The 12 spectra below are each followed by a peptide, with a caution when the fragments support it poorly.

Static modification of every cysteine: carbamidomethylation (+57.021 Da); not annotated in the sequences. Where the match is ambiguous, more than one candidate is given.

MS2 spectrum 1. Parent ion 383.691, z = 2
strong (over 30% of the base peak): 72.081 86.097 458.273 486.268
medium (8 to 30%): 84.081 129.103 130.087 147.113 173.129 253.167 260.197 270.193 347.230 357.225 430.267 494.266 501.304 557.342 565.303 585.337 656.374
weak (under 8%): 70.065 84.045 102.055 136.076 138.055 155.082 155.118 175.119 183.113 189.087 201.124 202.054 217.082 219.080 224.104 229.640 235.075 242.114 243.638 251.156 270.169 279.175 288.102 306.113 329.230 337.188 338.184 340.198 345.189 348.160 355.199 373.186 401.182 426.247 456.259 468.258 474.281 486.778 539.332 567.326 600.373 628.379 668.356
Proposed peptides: no reliable match

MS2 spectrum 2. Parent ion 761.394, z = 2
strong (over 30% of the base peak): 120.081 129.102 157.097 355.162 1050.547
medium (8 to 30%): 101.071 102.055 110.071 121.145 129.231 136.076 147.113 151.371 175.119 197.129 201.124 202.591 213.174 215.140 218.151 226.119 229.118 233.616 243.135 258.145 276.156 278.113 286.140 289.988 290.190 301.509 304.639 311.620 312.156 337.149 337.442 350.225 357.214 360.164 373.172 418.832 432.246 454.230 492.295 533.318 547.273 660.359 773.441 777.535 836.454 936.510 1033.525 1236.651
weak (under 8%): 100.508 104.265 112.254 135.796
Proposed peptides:
  (ac)-LESVNYIIDGVEK via the M+1 peak | 0.90
Residues the ladder does not order: L1-E2, S3-V4, G10-V11
Matched peaks:
ion	m/z
y1-H2O	129.102
y9	1050.547
internal IDG	286.140
y4	432.246
y5	547.273
y2	276.156
y6	660.359
y1	147.113
y11	1236.651
imm. Y	136.076
y2-H2O	258.145
y8	936.510
y7	773.441
imm. E	102.055
y9-NH3	1033.525
y3-H2O	357.214

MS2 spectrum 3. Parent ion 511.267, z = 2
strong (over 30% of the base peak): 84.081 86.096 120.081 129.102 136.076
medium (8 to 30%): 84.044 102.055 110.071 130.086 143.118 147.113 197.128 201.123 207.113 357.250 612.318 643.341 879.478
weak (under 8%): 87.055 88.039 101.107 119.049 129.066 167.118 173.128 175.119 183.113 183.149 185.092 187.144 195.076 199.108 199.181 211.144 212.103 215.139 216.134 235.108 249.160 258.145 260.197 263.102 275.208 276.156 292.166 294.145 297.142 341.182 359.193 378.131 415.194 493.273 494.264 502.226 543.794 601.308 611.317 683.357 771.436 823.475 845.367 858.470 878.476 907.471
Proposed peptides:
  VTGYEN(deam)IPK | 0.95
Residues the ladder does not order: V1-T2, Y4-N6, I7-P8
Matched peaks:
ion	m/z
imm. L/I	86.096
y1-H2O	129.102
imm. K-NH3	84.081
imm. Y	136.076
y1	147.113
y3	357.250
y1-NH3	130.086
imm. E	102.055
imm. E-H2O	84.044
b2	201.123
a2	173.128
b3	258.145
b2-H2O	183.113
imm. K	101.107

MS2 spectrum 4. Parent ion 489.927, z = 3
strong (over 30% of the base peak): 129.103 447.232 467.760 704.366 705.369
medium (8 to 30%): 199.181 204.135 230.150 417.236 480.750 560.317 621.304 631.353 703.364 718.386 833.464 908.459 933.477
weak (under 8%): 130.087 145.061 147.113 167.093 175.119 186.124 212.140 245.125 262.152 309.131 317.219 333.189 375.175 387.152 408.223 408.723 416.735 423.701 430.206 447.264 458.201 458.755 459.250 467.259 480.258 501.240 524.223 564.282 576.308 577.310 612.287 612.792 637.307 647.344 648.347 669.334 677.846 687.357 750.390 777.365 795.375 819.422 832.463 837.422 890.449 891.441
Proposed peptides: unassigned

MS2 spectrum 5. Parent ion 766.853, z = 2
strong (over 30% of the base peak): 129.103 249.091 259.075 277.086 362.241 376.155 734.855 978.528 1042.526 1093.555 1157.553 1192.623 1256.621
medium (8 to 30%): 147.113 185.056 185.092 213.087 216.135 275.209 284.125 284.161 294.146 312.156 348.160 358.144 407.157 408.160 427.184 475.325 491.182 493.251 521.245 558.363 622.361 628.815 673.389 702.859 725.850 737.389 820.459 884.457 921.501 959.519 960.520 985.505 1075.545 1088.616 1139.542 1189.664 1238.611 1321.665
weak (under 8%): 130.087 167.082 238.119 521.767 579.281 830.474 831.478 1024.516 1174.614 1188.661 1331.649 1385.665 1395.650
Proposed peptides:
  M(ox)EVDGTFDM(ox)ISKK | 0.99
Residues the ladder does not order: none
Matched peaks:
ion	m/z
y10	1157.553
y10-CH4SO	1093.555
b2	277.086
b3	376.155
a2	249.091
y9	1042.526
y9-CH4SO	978.528
y11-CH4SO	1192.623
y11	1256.621
y1-H2O	129.103
y3	362.241
p-CH4SO++	734.855
b2-H2O	259.075
b3-CH4SO	312.156
y7	884.457
b2-CH4SO	213.087
y5	622.361
y6	737.389
b4	491.182
y10-H2O	1139.542
y5-CH4SO	558.363
y7-CH4SO	820.459
internal SK	216.135
y1	147.113
y8-CH4SO	921.501
y8	985.505
y2	275.209
b4-CH4SO	427.184
y4	475.325
y6-CH4SO	673.389
a3	348.160
y11++	628.815
b3-H2O	358.144
y12-CH4SO	1321.665
y11-H2O	1238.611
y8++	493.251
y9-H2O	1024.516
y1-NH3	130.087
y9++	521.767
y12	1385.665
y10++	579.281

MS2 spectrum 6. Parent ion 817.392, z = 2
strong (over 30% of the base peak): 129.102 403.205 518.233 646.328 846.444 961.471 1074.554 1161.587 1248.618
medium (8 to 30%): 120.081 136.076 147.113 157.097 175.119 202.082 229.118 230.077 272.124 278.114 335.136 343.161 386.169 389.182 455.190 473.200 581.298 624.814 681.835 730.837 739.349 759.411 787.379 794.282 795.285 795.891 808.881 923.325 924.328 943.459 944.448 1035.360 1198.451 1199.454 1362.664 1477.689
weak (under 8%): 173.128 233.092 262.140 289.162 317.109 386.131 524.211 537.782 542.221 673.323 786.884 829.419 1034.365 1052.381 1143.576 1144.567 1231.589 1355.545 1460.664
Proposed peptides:
  (ac)-LDNSSLDSIKDNNR via the M+1 peak | 0.90
Residues the ladder does not order: none
Matched peaks:
ion	m/z
y8	961.471
y7	846.444
y10	1161.587
y5	646.328
y9	1074.554
y3	403.205
y4	518.233
y11	1248.618
y13++	739.349
y6	759.411
y11++	624.814
y12++	681.835
y12	1362.664
y10++	581.298
y13	1477.689
internal LD	229.118
y8-NH3	944.448
internal DN	230.077
internal NS	202.082
y1	175.119
y8-H2O	943.459
y13-NH3++	730.837
y11-NH3	1231.589
internal DNS	317.109
y10-NH3	1144.567
y9++	537.782
y10-H2O	1143.576
y13-NH3	1460.664
y2	289.162
y7-NH3	829.419
y12-NH3++	673.323

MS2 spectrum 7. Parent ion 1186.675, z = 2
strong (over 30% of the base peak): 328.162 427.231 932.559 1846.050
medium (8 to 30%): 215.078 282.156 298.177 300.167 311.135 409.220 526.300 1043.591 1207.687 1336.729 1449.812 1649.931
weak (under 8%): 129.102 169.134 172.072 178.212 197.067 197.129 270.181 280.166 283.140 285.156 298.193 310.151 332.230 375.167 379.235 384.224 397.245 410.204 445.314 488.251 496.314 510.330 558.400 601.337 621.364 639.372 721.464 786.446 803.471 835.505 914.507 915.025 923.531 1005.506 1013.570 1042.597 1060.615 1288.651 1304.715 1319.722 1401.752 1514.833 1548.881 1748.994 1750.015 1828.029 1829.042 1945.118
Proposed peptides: none found

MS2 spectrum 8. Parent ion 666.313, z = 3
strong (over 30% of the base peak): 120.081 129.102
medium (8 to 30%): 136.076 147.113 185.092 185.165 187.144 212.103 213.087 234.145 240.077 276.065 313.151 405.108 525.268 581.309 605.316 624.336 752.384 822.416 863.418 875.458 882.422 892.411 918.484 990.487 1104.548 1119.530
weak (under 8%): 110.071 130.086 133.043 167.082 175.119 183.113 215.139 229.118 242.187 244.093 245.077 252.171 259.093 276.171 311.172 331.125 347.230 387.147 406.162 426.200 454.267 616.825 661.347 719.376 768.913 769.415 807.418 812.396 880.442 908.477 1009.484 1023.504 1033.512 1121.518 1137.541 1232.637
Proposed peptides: not identified

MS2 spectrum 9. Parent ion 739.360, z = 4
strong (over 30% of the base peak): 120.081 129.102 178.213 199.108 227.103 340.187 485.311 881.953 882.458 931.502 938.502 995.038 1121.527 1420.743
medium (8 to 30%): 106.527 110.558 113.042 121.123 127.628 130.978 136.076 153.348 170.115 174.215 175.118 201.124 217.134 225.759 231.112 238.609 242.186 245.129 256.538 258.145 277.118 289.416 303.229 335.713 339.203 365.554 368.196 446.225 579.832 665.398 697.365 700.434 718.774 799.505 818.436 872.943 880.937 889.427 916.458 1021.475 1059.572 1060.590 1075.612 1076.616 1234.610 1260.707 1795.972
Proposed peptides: unknown

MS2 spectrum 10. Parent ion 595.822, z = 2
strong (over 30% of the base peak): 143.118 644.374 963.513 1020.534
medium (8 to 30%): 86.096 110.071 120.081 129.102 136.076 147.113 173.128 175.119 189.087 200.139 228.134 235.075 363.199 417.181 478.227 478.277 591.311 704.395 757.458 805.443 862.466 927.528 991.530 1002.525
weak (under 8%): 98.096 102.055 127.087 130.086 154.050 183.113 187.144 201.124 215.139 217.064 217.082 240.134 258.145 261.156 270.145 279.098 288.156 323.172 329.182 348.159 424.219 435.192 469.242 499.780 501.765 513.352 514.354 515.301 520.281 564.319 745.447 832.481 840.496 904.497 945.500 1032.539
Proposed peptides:
  (ac)-KGM(ox)ALGVIESK | 0.90
Residues the ladder does not order: M3-A4, L5-S10
Matched peaks:
ion	m/z
a1	143.118
y10	1020.534
y9	963.513
y1-H2O	129.102
imm. L/I	86.096
y10-H2O	1002.525
b2	228.134
y1	147.113
a2	200.139
y1-NH3	130.086
y7	745.447
imm. E	102.055
y10-H2O++	501.765
y9-H2O	945.500

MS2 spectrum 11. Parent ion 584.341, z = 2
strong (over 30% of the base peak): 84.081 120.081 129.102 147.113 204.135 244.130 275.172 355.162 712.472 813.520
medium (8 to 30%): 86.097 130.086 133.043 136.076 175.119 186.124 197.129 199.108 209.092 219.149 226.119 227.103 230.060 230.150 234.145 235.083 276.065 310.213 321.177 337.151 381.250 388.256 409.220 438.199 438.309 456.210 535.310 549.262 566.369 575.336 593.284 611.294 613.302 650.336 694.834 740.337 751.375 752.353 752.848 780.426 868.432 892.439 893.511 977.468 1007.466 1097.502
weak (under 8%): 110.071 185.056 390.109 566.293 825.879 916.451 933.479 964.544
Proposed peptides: not identified

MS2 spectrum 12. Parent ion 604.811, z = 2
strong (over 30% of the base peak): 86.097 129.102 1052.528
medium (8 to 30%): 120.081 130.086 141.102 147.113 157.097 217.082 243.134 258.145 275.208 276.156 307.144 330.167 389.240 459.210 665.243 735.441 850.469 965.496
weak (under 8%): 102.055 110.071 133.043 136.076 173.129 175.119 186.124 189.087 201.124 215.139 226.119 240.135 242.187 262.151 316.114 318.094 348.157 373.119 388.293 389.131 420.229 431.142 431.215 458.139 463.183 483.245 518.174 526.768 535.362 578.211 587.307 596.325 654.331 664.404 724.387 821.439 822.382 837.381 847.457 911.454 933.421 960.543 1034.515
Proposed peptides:
  (ac)-ISDDAEFIKK via the M+1 peak | 0.90
Residues the ladder does not order: none
Matched peaks:
ion	m/z
y1-H2O	129.102
y9	1052.528
imm. L/I	86.097
y1	147.113
a3	330.167
y2	275.208
imm. F	120.081
y8	965.496
y7	850.469
y1-NH3	130.086
y6	735.441
b2	243.134
y4	535.362
y3	388.293
y5	664.404
internal SDD	318.094
y9-H2O	1034.515
internal DDAE	431.142
internal DAEF	463.183
a2	215.139
internal SDDA	389.131
internal DAE	316.114
b8	933.421
y9++	526.768
internal AEF	348.157
imm. E	102.055

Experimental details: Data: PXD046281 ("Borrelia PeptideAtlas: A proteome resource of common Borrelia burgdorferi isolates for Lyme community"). Sample origin: Borreliella burgdorferi.